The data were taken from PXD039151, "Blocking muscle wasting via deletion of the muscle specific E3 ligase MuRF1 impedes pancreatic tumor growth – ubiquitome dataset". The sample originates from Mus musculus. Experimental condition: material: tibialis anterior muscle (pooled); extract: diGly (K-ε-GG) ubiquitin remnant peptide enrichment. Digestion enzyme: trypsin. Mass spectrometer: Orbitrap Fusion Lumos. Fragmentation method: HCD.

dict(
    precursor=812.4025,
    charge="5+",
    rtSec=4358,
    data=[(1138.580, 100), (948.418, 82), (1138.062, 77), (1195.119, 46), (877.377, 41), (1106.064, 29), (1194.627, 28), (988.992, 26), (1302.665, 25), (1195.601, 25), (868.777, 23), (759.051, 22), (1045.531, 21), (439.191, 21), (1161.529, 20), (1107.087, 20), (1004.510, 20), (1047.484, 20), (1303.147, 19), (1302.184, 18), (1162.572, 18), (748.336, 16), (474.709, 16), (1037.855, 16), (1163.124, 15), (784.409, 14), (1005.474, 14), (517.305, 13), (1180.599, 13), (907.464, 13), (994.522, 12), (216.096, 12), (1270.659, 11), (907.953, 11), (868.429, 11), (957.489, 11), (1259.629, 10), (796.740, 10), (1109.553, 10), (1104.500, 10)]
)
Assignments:
b(8): 948.418
y(18)²⁺: 1138.062
y(19)²⁺ iso1: 1195.119
b(7): 877.377
y(19)²⁺: 1194.627
y(15)²⁺: 988.992
y(18)³⁺: 759.051
y(16)²⁺: 1045.531
b(7)²⁺: 439.191
b(11): 1161.529
y(25)³⁺: 1004.510
b(9): 1047.484
y(21)²⁺: 1302.184
b(6): 748.336
b(8)²⁺: 474.709
y(12)²⁺: 784.409
y(4): 517.305
y(9): 1180.599
y(14)²⁺: 907.464
y(8): 994.522
internal SQ: 216.096
y(21)³⁺: 868.429
y(19)³⁺: 796.740
y(17)²⁺: 1109.553
b(10): 1104.500
Proposed peptides:
  FRQDSNEAVGGFFSQIGQLYM(ox)VHHLWAYKDLQTR, 99%
PTMs: oxidation on M21
Theoretical neutral mass: 4056.9693 Da
Mass error: +1.7 ppm
Share of listed intensity explained: 63%
Cleavages seen: 17 of 33
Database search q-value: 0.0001
Protein's organism: Mus musculus
Measured neutral mass: 4056.976 Da